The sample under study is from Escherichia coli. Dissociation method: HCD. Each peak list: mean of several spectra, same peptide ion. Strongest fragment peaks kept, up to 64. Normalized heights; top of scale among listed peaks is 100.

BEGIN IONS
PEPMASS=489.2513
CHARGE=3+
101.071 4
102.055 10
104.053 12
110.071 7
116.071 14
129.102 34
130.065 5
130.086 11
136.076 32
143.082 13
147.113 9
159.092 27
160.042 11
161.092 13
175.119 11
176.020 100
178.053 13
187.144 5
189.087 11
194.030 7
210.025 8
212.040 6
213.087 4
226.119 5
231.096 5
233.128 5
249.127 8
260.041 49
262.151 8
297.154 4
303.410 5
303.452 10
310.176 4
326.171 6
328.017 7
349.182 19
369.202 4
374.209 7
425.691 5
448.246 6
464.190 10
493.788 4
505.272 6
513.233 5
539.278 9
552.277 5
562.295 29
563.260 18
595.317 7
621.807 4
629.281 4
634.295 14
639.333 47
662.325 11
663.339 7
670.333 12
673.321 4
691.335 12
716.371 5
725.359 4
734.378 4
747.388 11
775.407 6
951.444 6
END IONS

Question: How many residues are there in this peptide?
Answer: 14 residues.

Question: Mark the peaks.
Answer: y1 +R (175.12) | y2 +S (262.15) | y3 +S (349.18) | y4 +V (448.25) | y5 +G (505.27) | y6 +G (562.30) | y7 +E (691.34) | y12^2 (639.33) | b2 +ST (189.09) | b6 (662.33) | b7 +I (775.41) | y7-H2O (673.32) | a2 (161.09) | internal PRGYIE (716.37) | imm E (102.06) | imm Y (136.08) | b6 iso1 (663.34)

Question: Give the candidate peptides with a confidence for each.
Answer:
  STPRGYIEGGVSSR	99%

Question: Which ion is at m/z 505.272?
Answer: m/z 505.272 represents y5, namely the last 5 residues (GVSSR), charge 1+.